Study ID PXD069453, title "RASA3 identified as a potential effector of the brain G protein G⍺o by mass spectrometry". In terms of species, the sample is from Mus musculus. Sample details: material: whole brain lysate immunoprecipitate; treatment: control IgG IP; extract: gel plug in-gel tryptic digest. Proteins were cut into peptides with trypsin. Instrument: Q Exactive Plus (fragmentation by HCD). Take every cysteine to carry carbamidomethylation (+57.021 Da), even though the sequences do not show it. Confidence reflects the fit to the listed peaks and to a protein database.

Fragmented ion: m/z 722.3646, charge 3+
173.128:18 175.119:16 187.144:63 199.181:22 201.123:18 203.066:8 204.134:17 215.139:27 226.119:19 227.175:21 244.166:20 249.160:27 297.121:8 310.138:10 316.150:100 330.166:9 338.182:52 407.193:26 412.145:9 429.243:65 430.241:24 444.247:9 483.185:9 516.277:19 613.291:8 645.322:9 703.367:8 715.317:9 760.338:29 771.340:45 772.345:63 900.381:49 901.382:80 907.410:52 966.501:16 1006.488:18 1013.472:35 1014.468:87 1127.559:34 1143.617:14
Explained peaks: a(2) at 187.14; y(2) at 204.13; b(2) at 215.14; b(3) at 330.17; y(4) at 429.24; y(5) at 516.28; y(6) at 645.32; b(6) at 703.37; y(7) at 760.34; y(8) at 907.41; y(9) at 1006.49
Peptide matches:
1. TLDPLYQQSLVFDESPQGK - high, 99%
Mods: none
Calculated mass: 2164.0688 Da
Bond coverage: 10 of 18
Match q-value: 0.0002
Protein: Regulating synaptic membrane exocytosis protein 1 (Rims1, Q99NE5)
Location: 1370-1388
Protein's organism: Mus musculus
Observed mass: 2164.072 Da
Order not fixed by the main ion series: T1-L2, P4-Y6, Q7-L10, P16-Q17, G18-K19